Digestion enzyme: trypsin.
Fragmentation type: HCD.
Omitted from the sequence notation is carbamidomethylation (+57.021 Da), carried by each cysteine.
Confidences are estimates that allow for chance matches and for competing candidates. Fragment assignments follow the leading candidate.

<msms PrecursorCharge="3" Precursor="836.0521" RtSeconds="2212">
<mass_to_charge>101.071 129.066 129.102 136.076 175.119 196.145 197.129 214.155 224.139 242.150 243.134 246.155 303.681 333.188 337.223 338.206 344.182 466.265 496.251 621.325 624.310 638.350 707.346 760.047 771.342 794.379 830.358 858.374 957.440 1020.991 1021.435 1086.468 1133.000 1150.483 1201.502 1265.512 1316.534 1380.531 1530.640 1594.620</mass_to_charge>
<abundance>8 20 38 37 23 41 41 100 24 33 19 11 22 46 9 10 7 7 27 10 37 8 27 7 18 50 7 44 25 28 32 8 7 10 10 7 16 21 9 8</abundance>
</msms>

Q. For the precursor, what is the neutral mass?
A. M = (m/z − 1.00728) × 3 = 2505.134 Da.

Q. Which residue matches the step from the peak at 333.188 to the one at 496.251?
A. The residue matching the gap of 163.063 is tyrosine (Y), residue mass 163.063.

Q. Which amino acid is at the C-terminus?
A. Residue: arginine (R).

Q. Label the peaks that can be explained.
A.
y1 +R: 175.119
y2 +A: 246.155
y3 +S: 333.188
y4 +Y: 496.251
y5 +Q: 624.310
y6 +M(ox): 771.342
y7 +S: 858.374
y8 +Y: 1021.435
y9 +E: 1150.483
y10 +D: 1265.512
y11 +D: 1380.531
y13 +DV: 1594.620
y19^2+: 1133.000
b2 +QI: 242.150
b11^2+: 621.325
y6-CH4SO: 707.346
y7-CH4SO: 794.379
y8-CH4SO: 957.440
y10-CH4SO: 1201.502
y11-CH4SO: 1316.534
y13-CH4SO: 1530.640
b2-H2O: 224.139
b3-H2O: 337.223
b3-NH3: 338.206
b4-H2O: 466.265
b6-H2O: 638.350
a1: 101.071
a2: 214.155
internal IE: 243.134
internal IET: 344.182
imm(Y): 136.076

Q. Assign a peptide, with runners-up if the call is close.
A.
1. QIIETAKQDVDDEYSM(ox)QYSAR, 0.99

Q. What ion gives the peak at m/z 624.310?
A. m/z 624.310 is y5: the last 5 residues (QYSAR), charge 1+.

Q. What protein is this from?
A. SWI/SNF-related matrix-associated actin-dependent regulator of chromatin subfamily A member 2 (SMARCA2, P51531, Homo sapiens), residues 676 to 696.

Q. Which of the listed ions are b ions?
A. b2 and b11.

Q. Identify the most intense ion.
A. Peak m/z 214.155 -> a2: the first 2 residues (QI), charge 1+, minus CO.